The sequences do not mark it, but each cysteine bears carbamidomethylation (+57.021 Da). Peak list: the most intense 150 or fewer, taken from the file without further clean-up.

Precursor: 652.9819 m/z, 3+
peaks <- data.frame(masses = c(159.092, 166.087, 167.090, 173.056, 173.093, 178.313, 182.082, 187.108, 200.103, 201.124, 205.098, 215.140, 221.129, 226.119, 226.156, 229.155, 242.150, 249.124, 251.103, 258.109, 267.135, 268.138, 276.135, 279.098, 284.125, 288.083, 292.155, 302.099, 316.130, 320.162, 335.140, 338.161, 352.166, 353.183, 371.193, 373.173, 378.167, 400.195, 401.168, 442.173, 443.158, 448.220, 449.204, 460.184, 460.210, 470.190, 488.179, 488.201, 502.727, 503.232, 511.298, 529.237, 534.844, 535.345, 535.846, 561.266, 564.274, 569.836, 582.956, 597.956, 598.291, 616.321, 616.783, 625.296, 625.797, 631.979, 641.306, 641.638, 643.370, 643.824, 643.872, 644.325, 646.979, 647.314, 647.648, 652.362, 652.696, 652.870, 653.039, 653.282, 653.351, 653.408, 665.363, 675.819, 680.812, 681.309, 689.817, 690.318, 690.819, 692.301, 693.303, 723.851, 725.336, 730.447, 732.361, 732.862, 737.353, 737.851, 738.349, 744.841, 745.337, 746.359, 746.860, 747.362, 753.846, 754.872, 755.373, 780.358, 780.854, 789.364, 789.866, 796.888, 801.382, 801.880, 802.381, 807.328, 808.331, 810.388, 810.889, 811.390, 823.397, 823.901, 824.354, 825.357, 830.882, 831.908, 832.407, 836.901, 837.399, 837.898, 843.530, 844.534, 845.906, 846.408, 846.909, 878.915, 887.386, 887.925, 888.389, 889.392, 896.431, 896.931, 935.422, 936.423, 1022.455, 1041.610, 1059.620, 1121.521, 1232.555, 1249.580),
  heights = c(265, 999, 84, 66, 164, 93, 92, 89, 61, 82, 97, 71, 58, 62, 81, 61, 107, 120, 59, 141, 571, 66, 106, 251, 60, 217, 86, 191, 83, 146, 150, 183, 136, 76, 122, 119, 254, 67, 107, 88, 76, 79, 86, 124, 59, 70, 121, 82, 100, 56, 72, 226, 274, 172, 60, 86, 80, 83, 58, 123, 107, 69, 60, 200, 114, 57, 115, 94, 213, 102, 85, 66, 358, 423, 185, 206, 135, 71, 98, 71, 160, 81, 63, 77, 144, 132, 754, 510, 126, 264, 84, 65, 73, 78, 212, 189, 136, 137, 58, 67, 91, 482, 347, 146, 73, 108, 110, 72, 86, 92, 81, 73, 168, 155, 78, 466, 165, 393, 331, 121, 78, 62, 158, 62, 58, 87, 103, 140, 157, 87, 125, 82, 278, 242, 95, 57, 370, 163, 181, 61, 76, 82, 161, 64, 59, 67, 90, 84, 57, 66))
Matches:
1. RNEEYN(+0.98)KSVQEIQATF [99%]
Modifications: deamidation on N6
Molecular formula: C84H129N23O31
Calculated monoisotopic mass: 1955.9225 Da
Intensity explained: 57%
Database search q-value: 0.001
Measured neutral mass: 1955.924 Da
Order not fixed by the main ion series: R1-E3
Peak identities: 166.087 y1+; 267.135 y2+; 400.195 b3+; 529.237 b4+; 692.301 b5+; 807.328 b6+; 935.422 b7+; 1022.455 b8+; 1121.521 b9+; 561.266 b9++; 1249.580 b10+; 625.296 b10++; 689.817 b11++; 746.359 b12++; 810.388 b13++; 845.906 b14++; 896.431 b15++; 249.124 y2-H2O+; 320.162 y3-H2O+; 448.220 y4-H2O+; 449.204 y4-NH3+; 502.727 b8-H2O++; 1232.555 b10-NH3+; 616.783 b10-NH3++; 680.812 b11-H2O++; 737.353 b12-H2O++; 737.851 b12-NH3++; 801.382 b13-H2O++; 836.901 b14-H2O++; 837.399 b14-NH3++; 887.925 b15-NH3++; 646.979 precursor-H2O+++; 173.093 internal AT; 187.108 internal SV; 200.103 internal QA; 242.150 internal IQ; 251.103 internal YN(+0.98)-CO; 258.109 internal QE; 279.098 internal YN(+0.98); 353.183 internal QEI-H2O; 371.193 internal QEI; 167.090 y1+ M+1; 268.138 y2+ M+1; 503.232 b8-H2O++ M+1; 625.797 b10++ M+1; 647.314 precursor-H2O+++ M+1; 647.648 precursor-H2O+++ M+2; 681.309 b11-H2O++ M+1; 690.318 b11++ M+1; 690.819 b11++ M+2; 693.303 b5+ M+1; 738.349 b12-NH3++ M+1; 746.860 b12++ M+1; 747.362 b12++ M+2; 801.880 b13-H2O++ M+1; 802.381 b13-H2O++ M+2; 808.331 b6+ M+1; 810.889 b13++ M+1; 811.390 b13++ M+2; 837.898 b14-NH3++ M+1; 846.408 b14++ M+1; 846.909 b14++ M+2; 896.931 b15++ M+1; 936.423 b7+ M+1

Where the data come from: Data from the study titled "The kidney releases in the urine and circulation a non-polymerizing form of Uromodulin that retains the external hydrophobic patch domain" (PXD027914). Organism(s): Homo sapiens. Conditions of this sample: method: Orbitrap Fusion Lumos, chymotrypsin digest, EThcD. Digestion enzyme: chymotrypsin. Peptide fragmentation: HCD.